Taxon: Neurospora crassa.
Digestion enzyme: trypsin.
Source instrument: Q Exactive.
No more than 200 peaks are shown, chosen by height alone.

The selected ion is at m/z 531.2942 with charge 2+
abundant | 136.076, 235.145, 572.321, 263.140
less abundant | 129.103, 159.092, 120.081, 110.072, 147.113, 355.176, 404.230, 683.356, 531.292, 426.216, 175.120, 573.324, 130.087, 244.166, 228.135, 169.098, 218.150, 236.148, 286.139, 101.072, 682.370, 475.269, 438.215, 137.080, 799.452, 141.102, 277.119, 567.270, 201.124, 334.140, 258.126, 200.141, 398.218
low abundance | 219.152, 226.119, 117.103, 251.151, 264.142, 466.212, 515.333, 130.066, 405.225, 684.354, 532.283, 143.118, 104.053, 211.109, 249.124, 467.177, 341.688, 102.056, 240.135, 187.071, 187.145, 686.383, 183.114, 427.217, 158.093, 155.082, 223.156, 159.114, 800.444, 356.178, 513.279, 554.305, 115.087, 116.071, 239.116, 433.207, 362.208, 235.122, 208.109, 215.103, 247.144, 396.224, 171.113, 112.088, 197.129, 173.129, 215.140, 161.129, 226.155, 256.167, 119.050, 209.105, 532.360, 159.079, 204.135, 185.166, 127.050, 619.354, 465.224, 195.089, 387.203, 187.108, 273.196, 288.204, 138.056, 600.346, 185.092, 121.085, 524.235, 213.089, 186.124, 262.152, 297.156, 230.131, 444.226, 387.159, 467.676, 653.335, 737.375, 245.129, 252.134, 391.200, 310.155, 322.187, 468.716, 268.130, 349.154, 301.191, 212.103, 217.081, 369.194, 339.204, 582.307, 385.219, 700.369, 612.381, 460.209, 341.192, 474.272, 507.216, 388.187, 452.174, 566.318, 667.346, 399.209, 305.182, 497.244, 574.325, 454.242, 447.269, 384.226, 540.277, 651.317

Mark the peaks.
147.113 -> y1 +K, 218.150 -> y2 +A, 404.230 -> y3 +W, 475.269 -> y4 +A, 572.321 -> y5 +P, 799.452 -> y7 +VQ, 263.140 -> b2 +VY, 362.208 -> b3 +V, 129.103 -> y1-H2O, 130.087 -> y1-NH3, 200.141 -> y2-H2O, 201.124 -> y2-NH3, 387.203 -> y3-NH3, 683.356 -> y6-NH3, 245.129 -> b2-H2O, 235.145 -> a2, 531.292 -> precursor(2+), 141.102 -> internal PA-CO, 169.098 -> internal PA, 226.119 -> internal QP, 228.135 -> internal VQ, 230.131 -> internal AW-CO, 258.126 -> internal AW, 297.156 -> internal QPA, 355.176 -> internal PAW, 391.200 -> internal YVQ, 396.224 -> internal VQPA, 426.216 -> internal PAWA, 101.072 -> immonium Q, 136.076 -> immonium Y, 159.092 -> immonium W, 137.080 -> immonium Y M+1, 236.148 -> a2 M+1, 264.142 -> b2 M+1, 356.178 -> internal PAW M+1, 427.217 -> internal PAWA M+1, 573.324 -> y5 M+1, 574.325 -> y5 M+2, 684.354 -> y6-NH3 M+1

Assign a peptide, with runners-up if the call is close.
VYVQPAWAK, firm, 99%